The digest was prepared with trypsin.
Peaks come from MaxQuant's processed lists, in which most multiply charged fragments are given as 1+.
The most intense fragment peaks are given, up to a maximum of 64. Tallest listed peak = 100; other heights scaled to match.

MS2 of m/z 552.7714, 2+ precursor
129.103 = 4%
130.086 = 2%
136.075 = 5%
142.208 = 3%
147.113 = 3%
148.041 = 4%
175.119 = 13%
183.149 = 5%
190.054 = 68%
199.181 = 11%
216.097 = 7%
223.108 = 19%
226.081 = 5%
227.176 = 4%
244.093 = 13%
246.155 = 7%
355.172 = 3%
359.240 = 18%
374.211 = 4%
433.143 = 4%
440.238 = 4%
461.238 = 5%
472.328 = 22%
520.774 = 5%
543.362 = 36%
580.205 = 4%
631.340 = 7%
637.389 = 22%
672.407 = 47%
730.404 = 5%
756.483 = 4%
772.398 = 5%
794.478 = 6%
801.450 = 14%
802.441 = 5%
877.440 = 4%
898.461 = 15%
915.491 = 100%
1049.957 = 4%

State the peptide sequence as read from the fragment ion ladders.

For precursor m/z 552.7714 and charge 2+: neutral mass 1103.528 Da.

y series (read from the C-terminus; start 19.018, water plus a proton):
y1 175.119: +156.101 = R
y2 246.155: +71.036 = A
y3 359.240: +113.085 = L/I
y4 472.328: +113.088 = L/I
y5 543.362: +71.034 = A
y6 672.407: +129.045 = E
y7 801.450: +129.043 = E
y8 915.491: +114.041 = N
Last y ion to MH+: 189.04 = M(+15.99) with the terminal +42.01

From the N-terminus, the b series, with one proton (1.007) as its origin:
b1 190.054: +189.047 = M(+15.99) with the terminal +42.01
b3 433.143: +243.089 = a gap (could be D + Q, or E + N, or G + W, in either order)

[+42.0106]-M[+15.9949]NEEALLAR is the matched peptide, and its calculated mass is 1103.528 Da. The mass differences alone cannot distinguish L from I.

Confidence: 0.99
Assigned peaks: {"175.119": "y1", "190.054": "b1", "199.181": "LL-CO internal", "216.097": "NE-CO internal", "226.081": "NE-H2O internal", "227.176": "LL internal", "244.093": "NE internal", "246.155": "y2", "359.240": "y3", "433.143": "b3", "472.328": "y4", "520.774": "parent-CH4SO 2+", "543.362": "y5", "672.407": "y6", "801.450": "y7", "898.461": "y8-NH3", "915.491": "y8"}